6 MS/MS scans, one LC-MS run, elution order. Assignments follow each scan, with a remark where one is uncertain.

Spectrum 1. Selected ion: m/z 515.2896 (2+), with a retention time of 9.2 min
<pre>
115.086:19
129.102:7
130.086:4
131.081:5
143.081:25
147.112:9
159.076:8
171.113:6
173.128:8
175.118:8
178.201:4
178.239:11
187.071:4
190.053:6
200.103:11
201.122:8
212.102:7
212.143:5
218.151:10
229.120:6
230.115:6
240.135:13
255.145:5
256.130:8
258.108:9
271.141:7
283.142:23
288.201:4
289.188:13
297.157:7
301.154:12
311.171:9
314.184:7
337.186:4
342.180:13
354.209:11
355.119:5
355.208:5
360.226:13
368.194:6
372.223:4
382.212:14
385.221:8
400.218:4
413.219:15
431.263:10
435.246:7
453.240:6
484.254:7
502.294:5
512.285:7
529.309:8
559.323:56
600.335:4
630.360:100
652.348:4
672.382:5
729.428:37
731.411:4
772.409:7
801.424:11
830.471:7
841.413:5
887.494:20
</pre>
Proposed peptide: AAGTVAGAAAAAK 75%
Explained peaks:
<pre>
115.086:19 a2
129.102:7 y1-H2O
130.086:4 y1-NH3
131.081:5 int GT-CO
143.081:25 b2
147.112:9 y1
159.076:8 int GT
171.113:6 int VA
173.128:8 n/a
175.118:8 n/a
178.201:4 n/a
178.239:11 n/a
187.071:4 n/a
190.053:6 n/a
200.103:11 b3
201.122:8 y2-NH3
212.102:7 int AGT-H2O
212.143:5 n/a
218.151:10 y2
229.120:6 n/a
230.115:6 int AGT
240.135:13 n/a
255.145:5 n/a
256.130:8 n/a
258.108:9 n/a
271.141:7 int AGAA
283.142:23 b4-H2O
288.201:4 n/a
289.188:13 y3
297.157:7 n/a
301.154:12 b4
311.171:9 n/a
314.184:7 n/a
337.186:4 n/a
342.180:13 n/a
354.209:11 n/a
355.119:5 n/a
355.208:5 n/a
360.226:13 y4
368.194:6 n/a
372.223:4 a5
382.212:14 b5-H2O
385.221:8 n/a
400.218:4 b5
413.219:15 n/a
431.263:10 y5
435.246:7 y11-H2O^2+
453.240:6 b6-H2O
484.254:7 n/a
502.294:5 y6
512.285:7 n/a
529.309:8 n/a
559.323:56 y7
600.335:4 n/a
630.360:100 y8
652.348:4 b9-H2O
672.382:5 n/a
729.428:37 y9
731.411:4 n/a
772.409:7 n/a
801.424:11 n/a
830.471:7 y10
841.413:5 n/a
887.494:20 y11
</pre>

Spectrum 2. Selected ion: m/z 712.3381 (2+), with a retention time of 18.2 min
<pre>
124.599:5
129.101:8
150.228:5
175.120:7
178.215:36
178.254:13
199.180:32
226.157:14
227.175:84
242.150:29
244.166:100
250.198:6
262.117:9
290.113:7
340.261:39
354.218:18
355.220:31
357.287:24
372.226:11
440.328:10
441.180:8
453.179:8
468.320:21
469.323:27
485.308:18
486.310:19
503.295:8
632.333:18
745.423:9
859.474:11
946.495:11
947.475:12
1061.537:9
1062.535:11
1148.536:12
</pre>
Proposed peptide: SSTSDSNLESQLR 90%
Explained peaks:
<pre>
124.599:5 n/a
129.101:8 n/a
150.228:5 n/a
175.120:7 y1
178.215:36 n/a
178.254:13 n/a
199.180:32 n/a
226.157:14 n/a
227.175:84 n/a
242.150:29 n/a
244.166:100 n/a
250.198:6 n/a
262.117:9 n/a
290.113:7 n/a
340.261:39 n/a
354.218:18 n/a
355.220:31 n/a
357.287:24 n/a
372.226:11 n/a
440.328:10 n/a
441.180:8 n/a
453.179:8 n/a
468.320:21 n/a
469.323:27 n/a
485.308:18 n/a
486.310:19 n/a
503.295:8 y4
632.333:18 y5
745.423:9 y6
859.474:11 y7
946.495:11 y8
947.475:12 n/a
1061.537:9 y9
1062.535:11 y9 13C
1148.536:12 y10
</pre>

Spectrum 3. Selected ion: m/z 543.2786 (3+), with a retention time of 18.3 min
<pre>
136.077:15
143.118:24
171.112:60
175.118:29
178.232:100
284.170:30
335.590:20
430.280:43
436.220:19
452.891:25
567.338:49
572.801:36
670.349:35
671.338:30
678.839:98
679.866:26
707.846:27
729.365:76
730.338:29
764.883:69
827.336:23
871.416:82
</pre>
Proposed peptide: VATPDQAQEVHAALR plus a sodium ion in place of a proton (+21.982 Da), site not determined 90%
Explained peaks:
<pre>
136.077:15 n/a
143.118:24 a2
171.112:60 b2
175.118:29 y1
178.232:100 n/a
284.170:30 y5^2+
335.590:20 n/a
430.280:43 y4
436.220:19 n/a
452.891:25 n/a
567.338:49 y5
572.801:36 y10^2+
670.349:35 n/a
671.338:30 n/a
678.839:98 y12^2+
679.866:26 n/a
707.846:27 n/a
729.365:76 y13^2+
730.338:29 n/a
764.883:69 y14^2+
827.336:23 n/a
871.416:82 n/a
</pre>

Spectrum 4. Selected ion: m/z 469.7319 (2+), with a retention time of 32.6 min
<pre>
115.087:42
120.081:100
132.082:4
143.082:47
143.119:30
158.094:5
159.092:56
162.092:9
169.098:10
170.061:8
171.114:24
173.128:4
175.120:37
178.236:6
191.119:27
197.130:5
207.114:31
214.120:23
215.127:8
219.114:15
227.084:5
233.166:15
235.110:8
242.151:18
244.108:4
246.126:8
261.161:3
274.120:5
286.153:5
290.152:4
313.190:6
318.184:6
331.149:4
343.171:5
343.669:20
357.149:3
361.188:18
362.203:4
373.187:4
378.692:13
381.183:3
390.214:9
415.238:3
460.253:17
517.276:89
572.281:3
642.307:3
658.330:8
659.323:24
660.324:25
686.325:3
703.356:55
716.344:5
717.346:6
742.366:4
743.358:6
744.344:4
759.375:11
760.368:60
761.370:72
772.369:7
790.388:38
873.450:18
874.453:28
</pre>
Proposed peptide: FSWGVADR isolated at M+1 99%
Explained peaks:
<pre>
115.087:42 n/a
120.081:100 Imm-F
132.082:4 n/a
143.082:47 n/a
143.119:30 int VA-CO
158.094:5 y1-NH3
159.092:56 Imm-W
162.092:9 n/a
169.098:10 n/a
170.061:8 n/a
171.114:24 int VA
173.128:4 n/a
175.120:37 y1
178.236:6 n/a
191.119:27 n/a
197.130:5 n/a
207.114:31 a2
214.120:23 n/a
215.127:8 n/a
219.114:15 n/a
227.084:5 n/a
233.166:15 n/a
235.110:8 b2
242.151:18 n/a
244.108:4 int WG
246.126:8 int SW-CO
261.161:3 n/a
274.120:5 int SW
286.153:5 n/a
290.152:4 n/a
313.190:6 n/a
318.184:6 n/a
331.149:4 n/a
343.171:5 y3-H2O
343.669:20 y6-NH3^2+
357.149:3 n/a
361.188:18 y3
362.203:4 n/a
373.187:4 n/a
378.692:13 n/a
381.183:3 n/a
390.214:9 n/a
415.238:3 n/a
460.253:17 y4
517.276:89 y5
572.281:3 n/a
642.307:3 n/a
658.330:8 n/a
659.323:24 n/a
660.324:25 n/a
686.325:3 y6-NH3
703.356:55 y6
716.344:5 n/a
717.346:6 n/a
742.366:4 n/a
743.358:6 n/a
744.344:4 n/a
759.375:11 n/a
760.368:60 n/a
761.370:72 n/a
772.369:7 n/a
790.388:38 y7
873.450:18 n/a
874.453:28 n/a
</pre>

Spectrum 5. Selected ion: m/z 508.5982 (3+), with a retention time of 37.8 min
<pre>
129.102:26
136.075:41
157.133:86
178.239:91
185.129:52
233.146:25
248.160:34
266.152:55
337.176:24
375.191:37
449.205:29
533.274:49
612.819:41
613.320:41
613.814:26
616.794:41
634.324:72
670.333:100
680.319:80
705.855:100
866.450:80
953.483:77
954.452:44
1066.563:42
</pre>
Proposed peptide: not identified

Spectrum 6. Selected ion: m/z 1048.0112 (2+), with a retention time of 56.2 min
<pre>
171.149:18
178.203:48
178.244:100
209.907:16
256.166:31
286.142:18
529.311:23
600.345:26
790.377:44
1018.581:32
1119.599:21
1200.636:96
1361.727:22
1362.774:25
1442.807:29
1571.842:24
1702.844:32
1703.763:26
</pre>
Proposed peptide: DMEDEIELTGTFIAPSAVR isolated at M+1 90%
Explained peaks:
<pre>
171.149:18 n/a
178.203:48 n/a
178.244:100 n/a
209.907:16 n/a
256.166:31 n/a
286.142:18 n/a
529.311:23 y5
600.345:26 y6
790.377:44 n/a
1018.581:32 y10
1119.599:21 y11
1200.636:96 n/a
1361.727:22 y13
1362.774:25 n/a
1442.807:29 n/a
1571.842:24 n/a
1702.844:32 n/a
1703.763:26 n/a
</pre>

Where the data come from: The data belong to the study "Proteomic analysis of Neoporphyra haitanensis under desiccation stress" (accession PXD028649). Species: Pyropia haitanensis. Sample conditions: material: thalli; treatment: desiccation to 5% relative water content. Enzymatic digestion was performed using trypsin. The spectra come from Orbitrap Fusion Lumos, and fragmentation was by HCD.